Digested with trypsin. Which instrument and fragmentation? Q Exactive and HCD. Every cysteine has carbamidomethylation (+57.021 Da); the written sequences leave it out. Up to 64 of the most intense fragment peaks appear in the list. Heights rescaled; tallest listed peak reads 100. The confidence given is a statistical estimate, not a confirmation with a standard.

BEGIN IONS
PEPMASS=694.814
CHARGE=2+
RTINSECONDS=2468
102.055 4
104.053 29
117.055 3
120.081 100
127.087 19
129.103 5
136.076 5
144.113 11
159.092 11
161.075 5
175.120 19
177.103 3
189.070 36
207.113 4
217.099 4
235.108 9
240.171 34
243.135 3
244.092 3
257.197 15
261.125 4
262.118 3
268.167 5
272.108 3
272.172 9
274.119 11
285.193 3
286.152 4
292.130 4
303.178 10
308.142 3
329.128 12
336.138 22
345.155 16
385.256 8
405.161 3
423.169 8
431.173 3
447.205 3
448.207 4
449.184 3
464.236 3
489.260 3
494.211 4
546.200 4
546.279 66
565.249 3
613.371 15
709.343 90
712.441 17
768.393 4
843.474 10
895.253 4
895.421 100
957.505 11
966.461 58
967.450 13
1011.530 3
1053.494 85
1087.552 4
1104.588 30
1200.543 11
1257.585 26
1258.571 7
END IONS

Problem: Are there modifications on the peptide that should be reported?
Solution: None.

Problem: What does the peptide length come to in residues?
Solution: 11 residues long.

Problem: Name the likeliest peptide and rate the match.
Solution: MGFSAWYGWQR 0.99

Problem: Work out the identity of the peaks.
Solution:
  175.120 y1
  303.178 y2
  489.260 y3
  546.279 y4
  709.343 y5
  895.421 y6
  966.461 y7
  1053.494 y8
  1257.585 y10
  189.070 b2
  336.138 b3
  423.169 b4
  494.211 b5
  286.152 y2-NH3
  405.161 b4-H2O
  161.075 a2
  308.142 a3
  207.113 int. FS-CO
  217.099 int. FS-H2O
  235.108 int. FS
  274.119 int. GFS-H2O
  292.130 int. GFS
  345.155 int. SAW
  104.053 imm. M
  120.081 imm. F
  136.076 imm. Y
  159.092 imm. W

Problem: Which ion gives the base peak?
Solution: m/z 120.081 is labelled imm. F, which refers to the immonium ion of phenylalanine.

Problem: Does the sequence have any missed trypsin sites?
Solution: None were missed.

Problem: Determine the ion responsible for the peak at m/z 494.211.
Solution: That peak, m/z 494.211, is b5: the first 5 residues (MGFSA), charge 1+.